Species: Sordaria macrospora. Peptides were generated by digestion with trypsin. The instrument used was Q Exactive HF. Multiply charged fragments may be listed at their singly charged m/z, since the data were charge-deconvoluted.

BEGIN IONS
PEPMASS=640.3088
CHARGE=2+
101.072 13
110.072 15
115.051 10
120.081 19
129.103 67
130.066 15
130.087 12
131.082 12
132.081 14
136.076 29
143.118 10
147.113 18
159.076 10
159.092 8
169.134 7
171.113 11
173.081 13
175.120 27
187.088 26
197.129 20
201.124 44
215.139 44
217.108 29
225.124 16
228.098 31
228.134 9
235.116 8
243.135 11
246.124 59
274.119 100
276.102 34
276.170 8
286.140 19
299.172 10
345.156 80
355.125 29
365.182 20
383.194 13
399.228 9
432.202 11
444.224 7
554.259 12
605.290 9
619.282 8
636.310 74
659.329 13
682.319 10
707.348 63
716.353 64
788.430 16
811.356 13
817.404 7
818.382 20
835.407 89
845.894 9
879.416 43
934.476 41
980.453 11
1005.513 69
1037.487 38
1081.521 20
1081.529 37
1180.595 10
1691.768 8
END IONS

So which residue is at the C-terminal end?
C, that is, cysteine.

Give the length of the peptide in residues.
Length: 11 residues.

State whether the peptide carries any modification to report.
Yep: carbamidomethylation on C11.

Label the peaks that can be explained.
m/z 716.353: y6
m/z 215.139: a2
m/z 879.416: y7
m/z 1037.487: y9
m/z 276.102: y2
m/z 136.076: immonium Y
m/z 225.124: b2-H2O
m/z 383.194: b4-H2O
m/z 659.329: y5
m/z 980.453: y8
m/z 432.202: y3
m/z 243.135: b2

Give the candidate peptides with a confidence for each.
ELGTYGNLRPC(cam) (0.99)

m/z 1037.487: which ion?
m/z 1037.487 corresponds to y9, i.e. the last 9 residues (GTYGNLRPC), charge 1+.

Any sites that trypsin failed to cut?
Missed sites: 0.

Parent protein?
3-isopropylmalate dehydrogenase (LEU1, Q6TWC4), residues 100 to 110.

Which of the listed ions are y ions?
y2, y3, y5, y6, y7, y8 and y9.